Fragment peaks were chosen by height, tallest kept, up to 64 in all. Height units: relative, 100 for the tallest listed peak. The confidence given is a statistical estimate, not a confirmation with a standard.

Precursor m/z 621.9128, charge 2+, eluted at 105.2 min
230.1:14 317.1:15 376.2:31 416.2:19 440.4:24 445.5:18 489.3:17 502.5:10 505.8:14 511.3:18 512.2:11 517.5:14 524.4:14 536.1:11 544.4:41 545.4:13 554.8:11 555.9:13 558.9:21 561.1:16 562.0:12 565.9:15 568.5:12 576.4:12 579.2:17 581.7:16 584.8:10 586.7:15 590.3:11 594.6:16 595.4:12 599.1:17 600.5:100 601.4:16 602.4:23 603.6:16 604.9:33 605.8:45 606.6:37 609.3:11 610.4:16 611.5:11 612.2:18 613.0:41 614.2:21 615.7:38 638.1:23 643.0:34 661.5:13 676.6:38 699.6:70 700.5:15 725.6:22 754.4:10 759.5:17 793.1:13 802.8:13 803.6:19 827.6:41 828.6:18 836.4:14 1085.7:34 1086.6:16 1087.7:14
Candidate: (+229.16)-TGGVPILK(+229.16) (confidence 0.85); (+229.16)-TGGVPLIK(+229.16) (confidence 0.05)
Mass alone cannot separate the I and L versions.
Modified residues: a TMT 6/10/11-plex tag on the N-terminus and a TMT 6/10/11-plex tag on K8
Calculated monoisotopic mass: 1241.8113 Da
Mass error: -0.2 ppm
Matched intensity: 19%
Bond coverage: 4 of 7
Ion assignments for the first candidate:
| m/z | ion |
|---|---|
| 376.2 | y1+ |
| 489.3 | y2+ |
| 544.4 | b4+ |
| 545.4 | b4+ iso1 |
| 602.4 | y3+ |
| 613.0 | precursor-H2O++ |
| 699.6 | y4+ |
| 700.5 | y4+ iso1 |
| 754.4 | b6+ |

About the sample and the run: Taxonomy: Homo sapiens. The digesting enzyme was trypsin. MS2 spectra: CID, acquired on Orbitrap Fusion. Low-resolution MS/MS; allow 0.5 m/z on fragment masses.